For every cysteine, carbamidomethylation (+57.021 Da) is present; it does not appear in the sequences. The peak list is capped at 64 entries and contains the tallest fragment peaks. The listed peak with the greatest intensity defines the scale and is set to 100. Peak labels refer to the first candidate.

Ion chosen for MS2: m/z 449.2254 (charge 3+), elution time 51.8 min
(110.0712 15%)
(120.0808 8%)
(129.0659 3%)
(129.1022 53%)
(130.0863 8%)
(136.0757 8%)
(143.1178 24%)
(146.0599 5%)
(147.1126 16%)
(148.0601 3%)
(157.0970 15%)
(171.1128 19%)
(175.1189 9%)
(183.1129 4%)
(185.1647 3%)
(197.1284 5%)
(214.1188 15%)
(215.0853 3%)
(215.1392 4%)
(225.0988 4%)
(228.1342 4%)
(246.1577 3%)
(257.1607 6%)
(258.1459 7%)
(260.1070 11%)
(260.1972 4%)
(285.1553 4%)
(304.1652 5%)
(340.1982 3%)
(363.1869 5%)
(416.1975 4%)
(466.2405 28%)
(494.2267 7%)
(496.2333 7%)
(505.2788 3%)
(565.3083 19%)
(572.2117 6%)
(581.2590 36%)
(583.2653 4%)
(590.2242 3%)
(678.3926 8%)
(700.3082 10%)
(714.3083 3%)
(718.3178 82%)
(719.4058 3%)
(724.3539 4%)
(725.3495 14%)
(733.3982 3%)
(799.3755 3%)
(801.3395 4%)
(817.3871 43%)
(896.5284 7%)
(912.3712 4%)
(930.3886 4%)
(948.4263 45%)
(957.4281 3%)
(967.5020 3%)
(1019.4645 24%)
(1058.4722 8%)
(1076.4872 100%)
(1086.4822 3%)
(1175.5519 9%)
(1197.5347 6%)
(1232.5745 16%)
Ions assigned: 147.11: y1+, 363.19: y3+, 494.23: y4+, 581.26: y5+, 718.32: y6+, 817.39: y7+, 948.43: y8+, 1019.46: y9+, 1076.49: y10+, 1175.55: y11+, 1232.57: y12+, 171.11: b2+, 129.10: y1-H2O+, 130.09: y1-NH3+, 258.15: y2-H2O+, 700.31: y6-H2O+, 799.38: y7-H2O+, 1058.47: y10-H2O+, 143.12: a2+, 129.07: int. GA, 157.10: int. GV, 214.12: int. GVG, 225.10: int. HS, 228.13: int. VGA, 260.11: int. GAM, 285.16: int. GVGA, 110.07: immonium H
First choice: IGVGAMVHSMSEK
ID confidence: very high, 99%
Mods: none
Molecular formula: C56H96N16O18S2
Monoisotopic mass: 1344.6530 Da
Error: +1.0 ppm
Share of listed intensity explained: 73%

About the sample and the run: Proteins were subjected to digestion with trypsin. The measurements were made on Orbitrap Exploris 480.